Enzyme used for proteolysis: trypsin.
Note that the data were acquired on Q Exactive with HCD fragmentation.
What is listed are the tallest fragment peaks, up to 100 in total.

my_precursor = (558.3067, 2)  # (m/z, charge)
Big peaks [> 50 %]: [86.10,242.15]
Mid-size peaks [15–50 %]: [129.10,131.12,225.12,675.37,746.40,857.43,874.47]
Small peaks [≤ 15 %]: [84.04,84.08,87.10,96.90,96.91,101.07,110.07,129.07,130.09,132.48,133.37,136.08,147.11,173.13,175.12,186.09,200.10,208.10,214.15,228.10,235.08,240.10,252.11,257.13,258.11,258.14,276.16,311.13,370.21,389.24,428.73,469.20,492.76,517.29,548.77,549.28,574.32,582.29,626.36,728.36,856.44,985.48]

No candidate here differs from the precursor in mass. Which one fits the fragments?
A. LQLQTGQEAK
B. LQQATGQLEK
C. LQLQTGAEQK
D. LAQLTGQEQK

Candidate B: LQQATGQLEK. Matched b and y ions: 3 for A, 10 for B, 3 for C and 1 for D.

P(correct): 99%
Fragment annotation: 84.04 is imm E-H2O; 84.08 is imm K-NH3; 86.10 is imm L/I; 101.07 is imm Q; 129.10 is y1-H2O; 130.09 is y1-NH3; 147.11 is y1; 186.09 is internal GQ; 200.10 is internal QA; 214.15 is a2; 225.12 is b2-NH3; 242.15 is b2; 257.13 is internal QQ; 258.14 is y2-H2O; 276.16 is y2; 370.21 is b3; 389.24 is y3; 428.73 is y8-H2O 2+; 492.76 is y9-H2O 2+; 517.29 is y4; 574.32 is y5; 582.29 is b6-NH3; 675.37 is y6; 746.40 is y7; 856.44 is y8-H2O; 857.43 is y8-NH3; 874.47 is y8; 985.48 is y9-NH3